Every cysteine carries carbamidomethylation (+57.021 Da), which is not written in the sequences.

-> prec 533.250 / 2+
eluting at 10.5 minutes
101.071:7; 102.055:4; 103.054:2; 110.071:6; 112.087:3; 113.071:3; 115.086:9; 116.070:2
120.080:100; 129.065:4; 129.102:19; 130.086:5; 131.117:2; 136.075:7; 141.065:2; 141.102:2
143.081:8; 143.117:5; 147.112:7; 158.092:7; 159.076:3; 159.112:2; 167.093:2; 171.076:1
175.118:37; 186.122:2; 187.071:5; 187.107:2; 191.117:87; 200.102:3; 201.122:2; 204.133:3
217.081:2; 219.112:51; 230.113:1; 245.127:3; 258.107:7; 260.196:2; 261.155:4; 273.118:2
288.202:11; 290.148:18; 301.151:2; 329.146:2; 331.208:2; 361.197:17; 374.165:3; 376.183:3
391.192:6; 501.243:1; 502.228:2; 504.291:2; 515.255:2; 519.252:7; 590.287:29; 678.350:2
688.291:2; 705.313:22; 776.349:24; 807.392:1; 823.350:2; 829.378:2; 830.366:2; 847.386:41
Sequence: AFAADAQTDR
Certainty: high
Formula: C44H68N14O17
Calculated mass: 1064.4887 Da
Backbone bonds with an ion: 8 of 9
Precursor neutral mass: 1064.485 Da
Order not shown by the fragments: A1-F2
Annotated peaks: 175.12 = y1, 391.19 = y3, 519.25 = y4, 590.29 = y5, 705.31 = y6, 847.39 = y8, 219.11 = b2, 290.15 = b3, 776.35 = b8, 158.09 = y1-NH3, 273.12 = y2-NH3, 374.17 = y3-NH3, 501.24 = y4-H2O, 502.23 = y4-NH3, 688.29 = y6-NH3, 829.38 = y8-H2O, 830.37 = y8-NH3, 191.12 = a2, 115.09 = int AA-CO, 143.08 = int AA, 159.08 = int AD-CO, 187.07 = int AD, 200.10 = int AQ, 217.08 = int TD, 230.11 = int QT, 258.11 = int AAD, 301.15 = int AQT, 329.15 = int AADA, 101.07 = imm. Q, 112.09 = imm. R-NH3, 120.08 = imm. F

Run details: The digest was prepared with trypsin. Run on Q Exactive HF, fragmented with HCD.